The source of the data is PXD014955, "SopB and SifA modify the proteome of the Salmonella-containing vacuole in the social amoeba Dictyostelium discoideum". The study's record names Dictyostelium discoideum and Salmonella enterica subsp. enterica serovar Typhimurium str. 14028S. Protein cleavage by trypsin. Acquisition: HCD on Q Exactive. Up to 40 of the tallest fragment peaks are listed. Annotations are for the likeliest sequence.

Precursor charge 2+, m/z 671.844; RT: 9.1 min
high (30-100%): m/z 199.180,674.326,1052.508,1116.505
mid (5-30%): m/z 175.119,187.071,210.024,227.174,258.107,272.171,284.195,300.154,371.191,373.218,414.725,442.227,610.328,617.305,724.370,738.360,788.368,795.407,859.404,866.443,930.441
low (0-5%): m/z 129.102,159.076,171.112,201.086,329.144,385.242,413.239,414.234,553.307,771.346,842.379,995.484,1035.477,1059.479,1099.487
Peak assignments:
175.119,y1 +R
272.171,y2 +P
373.218,y3 +T
617.305,y5 +PM[Oxidation]
674.326,y6 +G
788.368,y7 +N
859.404,y8 +A
930.441,y9 +A
1059.479,y10 +E
1116.505,y11 +G
227.174,b2 +LI
284.195,b3 +G
413.239,b4 +E
553.307,y5-CH4SO
610.328,y6-CH4SO
724.370,y7-CH4SO
771.346,y7-NH3
795.407,y8-CH4SO
842.379,y8-NH3
866.443,y9-CH4SO
995.484,y10-CH4SO
1052.508,y11-CH4SO
1099.487,y11-NH3
199.180,a2
385.242,a4
159.076,internal GE-CO
171.112,internal IG
187.071,internal GE
201.086,internal EA
258.107,internal GEA
300.154,internal IGE
329.144,internal GEAA
371.191,internal IGEA
Candidates:
#1 LIGEAANGPM[Oxidation]TPR | 0.99
Chemical formula: C56H95N17O19S | Intensity explained: 94% | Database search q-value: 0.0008 | Species: Dictyostelium discoideum | Precursor neutral mass: 1341.673 Da | Order taken from the database: P9-M10